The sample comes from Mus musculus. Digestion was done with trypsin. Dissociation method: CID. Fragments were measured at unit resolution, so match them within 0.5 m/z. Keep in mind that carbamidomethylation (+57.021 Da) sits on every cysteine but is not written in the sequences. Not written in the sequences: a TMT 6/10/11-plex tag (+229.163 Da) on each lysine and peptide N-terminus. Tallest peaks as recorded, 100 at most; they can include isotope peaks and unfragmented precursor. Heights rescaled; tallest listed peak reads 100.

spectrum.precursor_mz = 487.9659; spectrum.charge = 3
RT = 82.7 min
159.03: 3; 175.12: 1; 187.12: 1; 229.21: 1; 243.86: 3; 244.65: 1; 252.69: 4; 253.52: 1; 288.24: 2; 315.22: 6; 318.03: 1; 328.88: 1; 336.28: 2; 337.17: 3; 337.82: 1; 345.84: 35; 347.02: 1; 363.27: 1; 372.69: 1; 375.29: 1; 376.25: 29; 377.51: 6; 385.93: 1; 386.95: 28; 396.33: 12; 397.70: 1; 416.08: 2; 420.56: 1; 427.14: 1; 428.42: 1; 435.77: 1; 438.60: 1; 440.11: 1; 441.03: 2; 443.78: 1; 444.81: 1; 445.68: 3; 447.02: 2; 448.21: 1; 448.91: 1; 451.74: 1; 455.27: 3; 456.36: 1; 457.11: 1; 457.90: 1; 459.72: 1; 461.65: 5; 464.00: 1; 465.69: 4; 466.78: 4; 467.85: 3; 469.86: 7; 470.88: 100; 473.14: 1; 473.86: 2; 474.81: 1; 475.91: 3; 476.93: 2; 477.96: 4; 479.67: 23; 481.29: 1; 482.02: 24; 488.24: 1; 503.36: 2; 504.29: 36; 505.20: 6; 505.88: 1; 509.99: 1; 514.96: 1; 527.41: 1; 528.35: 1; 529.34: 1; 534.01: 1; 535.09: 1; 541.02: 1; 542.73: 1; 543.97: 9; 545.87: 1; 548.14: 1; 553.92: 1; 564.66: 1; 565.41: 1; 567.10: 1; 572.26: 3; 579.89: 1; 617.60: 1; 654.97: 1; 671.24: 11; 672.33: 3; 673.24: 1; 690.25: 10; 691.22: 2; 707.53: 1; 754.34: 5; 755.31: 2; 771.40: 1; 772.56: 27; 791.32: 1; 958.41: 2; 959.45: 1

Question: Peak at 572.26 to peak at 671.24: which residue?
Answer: Measured gap 98.98 versus residue mass 99.07: a match to valine (V).

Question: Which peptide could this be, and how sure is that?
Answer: ITQVTWQK (firm, 99%)

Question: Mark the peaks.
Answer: [(470.88, "b6-H2O 2+"), (504.29, "y2"), (345.84, "y3 2+"), (376.25, "y1"), (386.95, "b5 2+"), (772.56, "b5"), (482.02, "prec-H2O 3+"), (479.67, "b6 2+"), (396.33, "y4 2+"), (671.24, "b4"), (690.25, "y3"), (543.97, "b7 2+"), (505.20, "y2 isotope"), (315.22, "a1"), (754.34, "b5-H2O"), (252.69, "y2 2+"), (159.03, "immonium W"), (572.26, "b3"), (445.68, "y5 2+"), (336.28, "b4 2+"), (691.22, "y3 isotope"), (958.41, "b6"), (755.31, "b5-H2O isotope"), (959.45, "b6 isotope")]